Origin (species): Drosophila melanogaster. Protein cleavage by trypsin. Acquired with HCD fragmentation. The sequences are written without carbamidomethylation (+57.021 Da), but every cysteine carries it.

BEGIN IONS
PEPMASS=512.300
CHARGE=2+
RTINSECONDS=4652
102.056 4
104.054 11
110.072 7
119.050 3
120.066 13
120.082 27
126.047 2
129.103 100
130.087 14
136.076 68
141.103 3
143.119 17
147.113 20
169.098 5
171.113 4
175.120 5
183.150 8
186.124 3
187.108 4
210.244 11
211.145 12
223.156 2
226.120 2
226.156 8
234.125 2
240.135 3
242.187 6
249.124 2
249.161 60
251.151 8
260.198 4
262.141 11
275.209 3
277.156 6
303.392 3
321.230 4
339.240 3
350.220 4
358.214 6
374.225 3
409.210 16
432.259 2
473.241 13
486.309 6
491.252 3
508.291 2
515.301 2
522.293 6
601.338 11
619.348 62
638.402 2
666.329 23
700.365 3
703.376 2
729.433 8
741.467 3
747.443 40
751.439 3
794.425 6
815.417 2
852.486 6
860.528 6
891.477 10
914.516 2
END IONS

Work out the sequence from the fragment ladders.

Precursor (2+) at m/z 512.300: neutral mass 1022.585 Da.

y fragments, read from the C-terminus, starting with one water and one proton (19.018):
y1 147.113: +128.095 = K
y2 262.141: +115.028 = D
y3 409.210: +147.069 = F
y4 522.293: +113.083 = L/I
y5 619.348: +97.055 = P
y6 747.443: +128.095 = K
y7 860.528: +113.085 = L/I
Beyond the last y ion, up to the whole peptide (MH+): 163.06 = Y

YIKPLFDK is the matched peptide, and its calculated mass is 1022.580 Da. The masses do not tell L from I, so that choice is not read from the ladders.

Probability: 99%
Annotated peaks:
  147.113 y1
  262.141 y2
  409.210 y3
  522.293 y4
  619.348 y5
  747.443 y6
  374.225 y6^2
  860.528 y7
  277.156 b2
  129.103 y1-18
  130.087 y1-17
  601.338 y5-18
  729.433 y6-18
  249.161 a2
  183.150 internal PL-28
  211.145 internal PL
  226.156 internal KP
  242.187 internal IK
  339.240 internal IKP
  358.214 internal PLF
  473.241 internal PLFD
  486.309 internal KPLF
  120.082 imm(F)
  136.076 imm(Y)